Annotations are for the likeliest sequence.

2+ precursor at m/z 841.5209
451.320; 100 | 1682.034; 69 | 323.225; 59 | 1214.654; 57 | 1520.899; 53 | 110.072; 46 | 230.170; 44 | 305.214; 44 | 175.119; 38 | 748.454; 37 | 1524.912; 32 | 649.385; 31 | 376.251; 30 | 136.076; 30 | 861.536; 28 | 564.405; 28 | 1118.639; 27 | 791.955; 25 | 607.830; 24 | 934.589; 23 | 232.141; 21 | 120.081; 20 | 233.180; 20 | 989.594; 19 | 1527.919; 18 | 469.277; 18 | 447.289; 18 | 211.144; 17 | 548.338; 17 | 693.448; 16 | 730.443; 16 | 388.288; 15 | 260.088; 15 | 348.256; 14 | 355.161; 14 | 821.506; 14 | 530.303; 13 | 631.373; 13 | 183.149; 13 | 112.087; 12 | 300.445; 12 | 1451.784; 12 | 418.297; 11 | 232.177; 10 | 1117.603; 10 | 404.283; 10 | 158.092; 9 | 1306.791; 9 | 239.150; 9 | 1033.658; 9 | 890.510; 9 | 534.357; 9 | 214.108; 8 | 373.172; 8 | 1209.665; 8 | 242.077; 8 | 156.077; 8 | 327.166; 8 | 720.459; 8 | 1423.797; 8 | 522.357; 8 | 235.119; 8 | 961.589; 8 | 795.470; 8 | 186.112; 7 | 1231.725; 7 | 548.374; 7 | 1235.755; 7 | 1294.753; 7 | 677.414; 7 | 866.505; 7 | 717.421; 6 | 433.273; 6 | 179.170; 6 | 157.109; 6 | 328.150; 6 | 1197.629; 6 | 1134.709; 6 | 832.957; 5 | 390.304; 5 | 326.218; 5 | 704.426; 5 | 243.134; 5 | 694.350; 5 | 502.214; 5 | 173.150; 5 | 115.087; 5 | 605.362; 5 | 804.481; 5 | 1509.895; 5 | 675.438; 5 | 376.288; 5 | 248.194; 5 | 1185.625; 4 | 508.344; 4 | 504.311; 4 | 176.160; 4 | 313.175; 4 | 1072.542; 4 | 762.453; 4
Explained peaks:
451.320 y1
564.405 y2
693.448 y3
821.506 y4
934.589 y5
1033.658 y6
1134.709 y7
1235.755 y8
1306.791 y9
376.251 b1
447.289 b2
548.338 b3
649.385 b4
748.454 b5
861.536 b6
989.594 b7
1118.639 b8
1231.725 b9
675.438 y3-H2O
804.481 y4-NH3
631.373 b4-H2O
730.443 b5-H2O
348.256 a1
720.459 a5
1682.034 p
305.214 cleaved tag
Peptide: [+304.2071]-AATTVLQELK[+304.2071] 0.99
Mods: a TMTpro tag on the N-terminus and a TMTpro tag on K10
Chemical formula: C63[13C]14H134N14[15N]4O22
Precursor error: +0.1 ppm
Cleavages seen: 9 of 9
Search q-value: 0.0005
Taxon: Homo sapiens
Measured neutral mass: 1681.027 Da

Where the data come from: Material from Homo sapiens was analysed. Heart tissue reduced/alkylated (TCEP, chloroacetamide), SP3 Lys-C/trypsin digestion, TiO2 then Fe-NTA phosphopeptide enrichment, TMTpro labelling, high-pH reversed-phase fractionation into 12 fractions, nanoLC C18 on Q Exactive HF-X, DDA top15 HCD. Proteolysis was carried out with trypsin. Instrument for these spectra: Q Exactive HF-X. Processing: isotope clusters collapsed and converted to charge 1; other peaks left as measured.